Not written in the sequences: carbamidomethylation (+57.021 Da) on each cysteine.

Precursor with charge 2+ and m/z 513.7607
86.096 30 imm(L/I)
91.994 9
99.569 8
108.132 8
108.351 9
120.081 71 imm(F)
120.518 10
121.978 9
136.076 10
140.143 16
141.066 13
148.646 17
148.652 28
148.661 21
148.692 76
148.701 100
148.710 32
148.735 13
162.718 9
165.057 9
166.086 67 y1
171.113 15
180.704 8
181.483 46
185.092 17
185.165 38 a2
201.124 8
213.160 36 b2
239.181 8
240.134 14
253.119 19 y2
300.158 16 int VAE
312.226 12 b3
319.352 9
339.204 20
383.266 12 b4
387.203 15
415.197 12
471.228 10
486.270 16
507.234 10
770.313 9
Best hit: VIVAEFDSF - high
Formula: C49H71N9O15; Calculated monoisotopic mass: 1025.5070 Da; Precursor error: -0.1 ppm; Matched intensity: 33%; Cleavages seen: 5 of 8; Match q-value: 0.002; Source protein: DNA repair nuclease/redox regulator APEX1 (APEX1, P27695); Location: 157-165; Organism: Homo sapiens; Peptide ends: one end was not made by the enzyme; Order taken from the database: V1-I2, E5-D7

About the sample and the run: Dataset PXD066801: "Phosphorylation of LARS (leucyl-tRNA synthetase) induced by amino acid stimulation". Sample: Homo sapiens. The peptides come from proteins digested with trypsin. Instrument | Orbitrap Eclipse.